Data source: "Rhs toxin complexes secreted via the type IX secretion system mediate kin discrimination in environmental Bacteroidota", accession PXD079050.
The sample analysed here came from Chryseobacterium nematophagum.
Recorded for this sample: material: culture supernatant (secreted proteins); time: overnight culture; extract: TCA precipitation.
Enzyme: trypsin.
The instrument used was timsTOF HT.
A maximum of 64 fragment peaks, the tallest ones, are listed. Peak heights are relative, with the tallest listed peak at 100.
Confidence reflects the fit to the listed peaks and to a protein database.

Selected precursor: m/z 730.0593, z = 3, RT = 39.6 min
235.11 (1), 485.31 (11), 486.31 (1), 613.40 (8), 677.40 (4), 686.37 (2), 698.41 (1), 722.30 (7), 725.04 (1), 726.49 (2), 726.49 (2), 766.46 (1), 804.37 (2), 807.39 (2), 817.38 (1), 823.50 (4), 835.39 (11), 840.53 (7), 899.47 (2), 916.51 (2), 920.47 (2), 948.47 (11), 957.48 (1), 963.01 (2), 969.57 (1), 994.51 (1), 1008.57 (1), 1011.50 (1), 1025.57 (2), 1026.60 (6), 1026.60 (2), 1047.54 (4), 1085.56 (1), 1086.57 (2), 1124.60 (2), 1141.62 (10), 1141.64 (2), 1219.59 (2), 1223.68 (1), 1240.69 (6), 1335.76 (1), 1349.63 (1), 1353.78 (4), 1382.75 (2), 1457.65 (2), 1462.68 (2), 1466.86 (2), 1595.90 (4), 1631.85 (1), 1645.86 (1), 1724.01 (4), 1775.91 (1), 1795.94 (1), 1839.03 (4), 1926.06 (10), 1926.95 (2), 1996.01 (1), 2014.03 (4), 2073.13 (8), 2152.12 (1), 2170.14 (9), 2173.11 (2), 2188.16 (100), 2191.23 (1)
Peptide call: DFSDKEILVDGENIKPQIK (prob. 99%)
Elemental formula: C97H158N24O33 | Calculated monoisotopic mass: 2187.1423 Da | Precursor error: +6.3 ppm | Cleavages seen: 15 of 18 | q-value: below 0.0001 | Neutral mass: 2187.156 Da | Order not shown by the fragments: P16-K19
Explained peaks:
235.11 1 a2
485.31 11 y4
486.31 1 n/a
613.40 8 y5
677.40 4 y12^2
686.37 2 n/a
698.41 1 n/a
722.30 7 b6
725.04 1 n/a
726.49 2 y6
726.49 2 n/a
766.46 1 n/a
804.37 2 n/a
807.39 2 a7
817.38 1 b7-18
823.50 4 y7-17
835.39 11 b7
840.53 7 y7
899.47 2 n/a
916.51 2 n/a
920.47 2 a8
948.47 11 b8
957.48 1 n/a
963.01 2 n/a
969.57 1 y8
994.51 1 n/a
1008.57 1 n/a
1011.50 1 n/a
1025.57 2 n/a
1026.60 6 y9
1026.60 2 n/a
1047.54 4 b9
1085.56 1 n/a
1086.57 2 n/a
1124.60 2 y10-17
1141.62 10 y10
1141.64 2 n/a
1219.59 2 b11
1223.68 1 n/a
1240.69 6 y11
1335.76 1 y12-18
1349.63 1 n/a
1353.78 4 y12
1382.75 2 n/a
1457.65 2 n/a
1462.68 2 b13
1466.86 2 y13
1595.90 4 y14
1631.85 1 n/a
1645.86 1 n/a
1724.01 4 y15
1775.91 1 n/a
1795.94 1 n/a
1839.03 4 y16
1926.06 10 y17
1926.95 2 n/a
1996.01 1 n/a
2014.03 4 n/a
2073.13 8 y18
2152.12 1 n/a
2170.14 9 n/a
2173.11 2 n/a
2188.16 100 precursor
2191.23 1 n/a